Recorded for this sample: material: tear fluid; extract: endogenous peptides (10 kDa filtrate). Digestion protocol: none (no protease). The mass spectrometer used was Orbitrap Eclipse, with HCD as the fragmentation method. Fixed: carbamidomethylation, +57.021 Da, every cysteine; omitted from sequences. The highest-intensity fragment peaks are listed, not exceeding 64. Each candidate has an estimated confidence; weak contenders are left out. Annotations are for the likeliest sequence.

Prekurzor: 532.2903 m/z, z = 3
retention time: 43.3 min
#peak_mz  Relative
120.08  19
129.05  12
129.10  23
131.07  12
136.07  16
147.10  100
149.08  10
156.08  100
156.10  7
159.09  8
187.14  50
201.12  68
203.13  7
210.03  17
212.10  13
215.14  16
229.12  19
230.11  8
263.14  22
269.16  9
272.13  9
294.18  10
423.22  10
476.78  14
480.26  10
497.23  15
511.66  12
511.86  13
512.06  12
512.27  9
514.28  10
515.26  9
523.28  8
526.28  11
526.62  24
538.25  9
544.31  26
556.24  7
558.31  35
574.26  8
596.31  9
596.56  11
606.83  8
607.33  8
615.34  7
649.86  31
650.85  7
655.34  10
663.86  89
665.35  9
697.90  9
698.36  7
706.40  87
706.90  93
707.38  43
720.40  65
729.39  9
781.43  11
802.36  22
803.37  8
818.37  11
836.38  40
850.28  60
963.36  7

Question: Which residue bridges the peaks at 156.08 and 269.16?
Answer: Observed 113.08, residue mass 113.08, matched to leucine or isoleucine (L/I).

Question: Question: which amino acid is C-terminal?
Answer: Histidine, i.e. H.

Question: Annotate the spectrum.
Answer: 156.08 = y1 +H; 269.16 = y2 +L; 480.26 = y4 +PN; 607.33 = y10^2+; 476.78 = b8^2+; 558.31 = b9^2+ +Y; 606.83 = b10^2+ +P; 663.86 = b11^2+ +N; 720.40 = b12^2+ +L; 781.43 = b6-NH3; 655.34 = b11-NH3^2+; 526.62 = precursor-NH3^3+; 120.08 = imm F; 136.07 = imm Y

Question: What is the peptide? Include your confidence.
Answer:
1) RQPRLFPGYPNLH (99%)

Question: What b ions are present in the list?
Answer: b8, b9, b10, b11 and b12.